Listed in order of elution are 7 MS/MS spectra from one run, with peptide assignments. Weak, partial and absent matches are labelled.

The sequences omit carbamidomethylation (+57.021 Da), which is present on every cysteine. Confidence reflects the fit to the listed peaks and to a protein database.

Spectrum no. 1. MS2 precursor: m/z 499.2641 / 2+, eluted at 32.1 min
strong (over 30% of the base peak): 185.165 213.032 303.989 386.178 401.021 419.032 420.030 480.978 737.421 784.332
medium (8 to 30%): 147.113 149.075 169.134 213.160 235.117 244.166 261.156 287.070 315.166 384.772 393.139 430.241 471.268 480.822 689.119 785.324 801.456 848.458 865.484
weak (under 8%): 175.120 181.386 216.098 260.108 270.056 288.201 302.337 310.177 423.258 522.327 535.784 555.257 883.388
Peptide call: MQSQVLYK with an M+1 precursor
Probability: 0.90
Marked peaks:
147.113,y1
260.108,b2
310.177,y2
423.258,y3
522.327,y4
737.421,y6
848.458,y7-17
865.484,y7

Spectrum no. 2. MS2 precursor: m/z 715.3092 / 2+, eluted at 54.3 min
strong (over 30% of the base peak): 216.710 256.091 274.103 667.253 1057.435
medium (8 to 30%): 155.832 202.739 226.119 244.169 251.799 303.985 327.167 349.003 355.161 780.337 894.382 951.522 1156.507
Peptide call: DGTVYNIGN(+0.98)CMGK
Probability: 0.85
Marked peaks:
256.091,b3-18
274.103,b3
355.161,b4-18
667.253,y6
780.337,y7
894.382,y8
1057.435,y9
1156.507,y10

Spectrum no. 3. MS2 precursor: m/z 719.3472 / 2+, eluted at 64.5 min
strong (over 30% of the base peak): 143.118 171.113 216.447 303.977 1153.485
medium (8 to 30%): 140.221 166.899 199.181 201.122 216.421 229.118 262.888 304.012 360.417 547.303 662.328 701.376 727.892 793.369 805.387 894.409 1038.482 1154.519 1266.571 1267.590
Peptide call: AVLDSGTMDFAGPR with an M+1 precursor
Probability: 0.99
Marked peaks:
143.118,a2
171.113,b2
201.122,int(LD-28)
229.118,int(LD)
547.303,y5
662.328,y6
793.369,y7
894.409,y8
1038.482,y10
1153.485,y11
1266.571,y12

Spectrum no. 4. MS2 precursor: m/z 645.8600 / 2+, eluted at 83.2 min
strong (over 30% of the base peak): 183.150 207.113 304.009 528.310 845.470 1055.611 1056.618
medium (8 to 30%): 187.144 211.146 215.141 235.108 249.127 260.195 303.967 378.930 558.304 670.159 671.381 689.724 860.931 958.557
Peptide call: SFPLNSDLGVLK with an M+1 precursor
Probability: 0.90
Marked peaks:
183.150,int(PL-28)
207.113,a2
211.146,int(PL)
235.108,b2
260.195,y2
528.310,y10^2+
845.470,y8
958.557,y9
1055.611,y10
1056.618,y10 isotope

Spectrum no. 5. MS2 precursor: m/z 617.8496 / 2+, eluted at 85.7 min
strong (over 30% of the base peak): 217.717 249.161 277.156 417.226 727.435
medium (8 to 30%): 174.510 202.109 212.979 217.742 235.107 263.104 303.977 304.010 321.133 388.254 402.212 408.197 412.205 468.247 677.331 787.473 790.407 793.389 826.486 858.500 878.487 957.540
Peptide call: LYMVPLEQLK with an M+1 precursor
Probability: 0.65
Marked peaks:
249.161,a2
277.156,b2
388.254,y3
408.197,b3
468.247,int(PLEQ)
727.435,y6
957.540,y8

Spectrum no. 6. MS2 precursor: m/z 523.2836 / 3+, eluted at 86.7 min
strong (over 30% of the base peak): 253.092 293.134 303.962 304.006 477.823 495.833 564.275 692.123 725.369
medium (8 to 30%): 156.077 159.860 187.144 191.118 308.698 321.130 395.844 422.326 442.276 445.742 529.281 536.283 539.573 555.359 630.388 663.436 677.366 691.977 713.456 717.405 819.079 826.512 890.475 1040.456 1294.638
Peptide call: HDPTLIPSM(+15.99)IWLK with an M+1 precursor
Probability: 0.60
Marked peaks:
253.092,b2
445.742,y7^2+
536.283,a5
564.275,b5
890.475,y7

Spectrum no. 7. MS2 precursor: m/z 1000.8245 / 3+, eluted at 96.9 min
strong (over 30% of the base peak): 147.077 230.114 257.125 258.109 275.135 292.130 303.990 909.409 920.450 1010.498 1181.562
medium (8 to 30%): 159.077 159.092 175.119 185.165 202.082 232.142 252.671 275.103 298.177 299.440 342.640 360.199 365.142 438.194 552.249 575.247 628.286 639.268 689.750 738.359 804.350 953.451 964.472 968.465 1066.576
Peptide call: TGAVGPISSLYFRDPDDNLIEVSNYQQ with an M+2 precursor
Probability: 0.90
Marked peaks:
147.077,y1
159.077,b2
230.114,b3
257.125,y2-18
258.109,y2-17
275.135,y2
298.177,int(PIS)
438.194,y3
552.249,y4
639.268,y5
953.451,b18^2+

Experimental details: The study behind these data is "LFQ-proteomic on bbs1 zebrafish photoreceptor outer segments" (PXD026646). The sample was obtained from Danio rerio. Proteolytic enzyme: trypsin. For these measurements the instrument was Q Exactive HF and fragmentation was done by HCD.